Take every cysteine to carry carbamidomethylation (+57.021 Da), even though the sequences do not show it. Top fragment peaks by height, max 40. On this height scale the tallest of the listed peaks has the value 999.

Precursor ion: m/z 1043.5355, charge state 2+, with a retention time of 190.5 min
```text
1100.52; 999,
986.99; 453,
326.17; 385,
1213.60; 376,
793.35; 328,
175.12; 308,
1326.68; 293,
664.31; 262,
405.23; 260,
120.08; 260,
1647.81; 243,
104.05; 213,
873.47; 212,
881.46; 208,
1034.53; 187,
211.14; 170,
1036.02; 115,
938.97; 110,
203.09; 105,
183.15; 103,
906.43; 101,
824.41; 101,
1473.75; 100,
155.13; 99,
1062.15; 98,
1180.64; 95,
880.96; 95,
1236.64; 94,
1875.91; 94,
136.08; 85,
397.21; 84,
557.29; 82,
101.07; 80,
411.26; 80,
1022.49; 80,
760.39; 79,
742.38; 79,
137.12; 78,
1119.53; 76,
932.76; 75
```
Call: IPDISSFLLGHIEGSDMVR, 0.99
Modified residues: none | Calculated mass: 2085.0565 Da | Error: -0.0 ppm | Share of listed intensity explained: 79% | Bond coverage: 13 of 18 | Protein: Protein O-mannose kinase (POMK, Q9H5K3) | Residues: 285-303 | Species: Homo sapiens | Observed mass: 2085.056 Da | Residues whose order the peaks leave open: G10-H11, G14-D16, M17-V18
Peak assignments: 175.12 [y1] | 405.23 [y3] | 664.31 [y6] | 793.35 [y7] | 906.43 [y8] | 1100.52 [y10] | 1213.60 [y11] | 1326.68 [y12] | 1473.75 [y13] | 1647.81 [y15] | 824.41 [y15++] | 880.96 [y16++] | 1875.91 [y17] | 986.99 [y18++] | 211.14 [b2] | 326.17 [b3] | 760.39 [b7] | 873.47 [b8] | 1180.64 [b11] | 742.38 [b7-H2O] | 183.15 [a2] | 1034.53 [precursor-H2O++] | 104.05 [immonium M] | 120.08 [immonium F]

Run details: Sample source (organism): Homo sapiens. The sample: material: cells; strain: 143B.TK- and its rho0 derivative (mixed); method: SILAC labelling, Q Exactive; silac mix: rho0 cells versus parental 143B.TK- cells. Proteins were subjected to digestion with trypsin. The fragments were produced by HCD.